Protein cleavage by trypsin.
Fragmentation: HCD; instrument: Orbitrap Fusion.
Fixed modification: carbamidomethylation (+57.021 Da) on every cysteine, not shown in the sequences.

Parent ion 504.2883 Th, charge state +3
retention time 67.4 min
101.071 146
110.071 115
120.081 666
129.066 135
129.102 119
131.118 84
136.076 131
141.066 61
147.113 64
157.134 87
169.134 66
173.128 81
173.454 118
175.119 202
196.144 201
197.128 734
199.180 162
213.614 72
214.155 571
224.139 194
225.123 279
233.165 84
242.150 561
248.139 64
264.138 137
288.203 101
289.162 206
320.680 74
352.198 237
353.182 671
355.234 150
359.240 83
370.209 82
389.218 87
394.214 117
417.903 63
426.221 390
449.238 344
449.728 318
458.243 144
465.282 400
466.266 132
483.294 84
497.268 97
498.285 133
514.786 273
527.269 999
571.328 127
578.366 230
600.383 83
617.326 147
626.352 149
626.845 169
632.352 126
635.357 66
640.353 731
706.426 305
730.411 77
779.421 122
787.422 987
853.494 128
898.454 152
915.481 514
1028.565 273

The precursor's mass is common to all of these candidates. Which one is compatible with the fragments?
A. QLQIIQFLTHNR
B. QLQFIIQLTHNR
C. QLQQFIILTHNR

A, namely QLQIIQFLTHNR.

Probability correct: 99%
Peak identities:
* 175.119 = y1
* 289.162 = y2
* 426.221 = y3
* 213.614 = y3^2
* 527.269 = y4
* 264.138 = y4^2
* 640.353 = y5
* 320.680 = y5^2
* 787.422 = y6
* 394.214 = y6^2
* 915.481 = y7
* 458.243 = y7^2
* 1028.565 = y8
* 514.786 = y8^2
* 571.328 = y9^2
* 635.357 = y10^2
* 242.150 = b2
* 370.209 = b3
* 483.294 = b4
* 898.454 = y7-17
* 449.238 = y7-18^2
* 449.728 = y7-17^2
* 626.352 = y10-18^2
* 626.845 = y10-17^2
* 224.139 = b2-18
* 225.123 = b2-17
* 352.198 = b3-18
* 353.182 = b3-17
* 465.282 = b4-18
* 466.266 = b4-17
* 578.366 = b5-18
* 706.426 = b6-18
* 853.494 = b7-18
* 101.071 = a1
* 214.155 = a2
* 498.285 = p-18^3
* 355.234 = internal LQI
* 389.218 = internal IQF
* 110.071 = immonium H
* 120.081 = immonium F